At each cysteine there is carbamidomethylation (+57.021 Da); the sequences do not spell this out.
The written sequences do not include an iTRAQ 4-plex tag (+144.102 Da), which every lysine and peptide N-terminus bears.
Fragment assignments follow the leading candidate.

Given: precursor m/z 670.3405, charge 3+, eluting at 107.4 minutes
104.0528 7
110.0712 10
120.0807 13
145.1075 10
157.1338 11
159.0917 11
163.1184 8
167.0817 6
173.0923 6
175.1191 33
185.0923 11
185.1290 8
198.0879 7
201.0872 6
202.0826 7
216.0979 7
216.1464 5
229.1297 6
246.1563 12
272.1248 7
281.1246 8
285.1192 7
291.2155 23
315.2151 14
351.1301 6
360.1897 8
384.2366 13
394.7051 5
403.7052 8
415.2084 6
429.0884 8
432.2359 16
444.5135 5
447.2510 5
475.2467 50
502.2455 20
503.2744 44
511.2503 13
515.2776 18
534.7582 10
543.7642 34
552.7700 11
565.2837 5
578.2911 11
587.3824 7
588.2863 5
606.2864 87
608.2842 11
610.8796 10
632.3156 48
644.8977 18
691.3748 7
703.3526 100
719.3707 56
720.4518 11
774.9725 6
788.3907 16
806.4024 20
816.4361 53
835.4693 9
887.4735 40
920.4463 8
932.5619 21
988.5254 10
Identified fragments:
175.1191,y1
246.1563,y2
432.2359,y3
503.2744,y4
632.3156,y5
703.3526,y6
816.4361,y7
887.4735,y8
988.5254,y9
216.1464,b1
315.2151,b2
475.2467,b3
606.2864,b4
719.3707,b5
806.4024,b6
920.4463,b7
229.1297,y2-NH3
415.2084,y3-NH3
788.3907,b6-H2O
447.2510,a3
578.2911,a4
691.3748,a5
157.1338,AI-CO internal
173.0923,TA internal
185.1290,AI internal
198.0879,NT-H2O internal
201.0872,AE internal
202.0826,SN internal
216.0979,NT internal
272.1248,AEA internal
104.0528,immonium M
159.0917,immonium W
Rank 1: AVCMLSNTTAIAEAWAR - 99%
Theoretical neutral mass: 2007.9992 Da | Precursor error: +0.2 ppm

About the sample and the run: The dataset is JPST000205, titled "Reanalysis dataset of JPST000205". Sample origin: Homo sapiens. iTRAQ 4-plex labelled peptides from HCT116 clones, SCX fractionation, reversed-phase LC-MS/MS on LTQ Orbitrap Velos with HCD (and CID) fragmentation. The proteins were cleaved with trypsin. The experiment used LTQ Orbitrap Velos as its mass spectrometer.